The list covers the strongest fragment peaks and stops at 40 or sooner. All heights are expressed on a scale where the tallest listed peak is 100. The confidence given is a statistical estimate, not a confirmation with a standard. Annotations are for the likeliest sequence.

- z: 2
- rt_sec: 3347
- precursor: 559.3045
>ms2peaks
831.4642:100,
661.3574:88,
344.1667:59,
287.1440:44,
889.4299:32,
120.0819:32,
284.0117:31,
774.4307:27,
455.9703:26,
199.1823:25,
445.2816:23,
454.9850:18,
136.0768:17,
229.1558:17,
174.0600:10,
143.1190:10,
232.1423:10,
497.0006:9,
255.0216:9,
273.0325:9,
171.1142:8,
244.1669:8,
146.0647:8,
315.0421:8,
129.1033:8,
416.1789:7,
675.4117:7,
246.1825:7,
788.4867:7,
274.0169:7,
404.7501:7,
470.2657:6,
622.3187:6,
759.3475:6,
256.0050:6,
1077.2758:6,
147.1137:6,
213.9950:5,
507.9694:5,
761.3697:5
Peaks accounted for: y1 +K 147.11, y2 +V 246.18, y4 +AQ 445.28, y6 +TD 661.36, y8 +GL 831.46, b1 +[+42.0106]-M 174.06, b2 +L 287.14, b3 +G 344.17, y1-H2O 129.10, y2-NH3 229.16, a1 146.06, int LG-CO 143.12, int LG 171.11, int TDAQ 416.18
Proposed peptide: [+42.0106]-MLGLTDAQVK
Confidence: 0.99
Mass error: +8.5 ppm | Intensity explained: 54% | Measured neutral mass: 1116.594 Da | Order not fixed by the main ion series: T5-D6, A7-Q8

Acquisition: This one is from Homo sapiens. MS/MS fragmentation: HCD.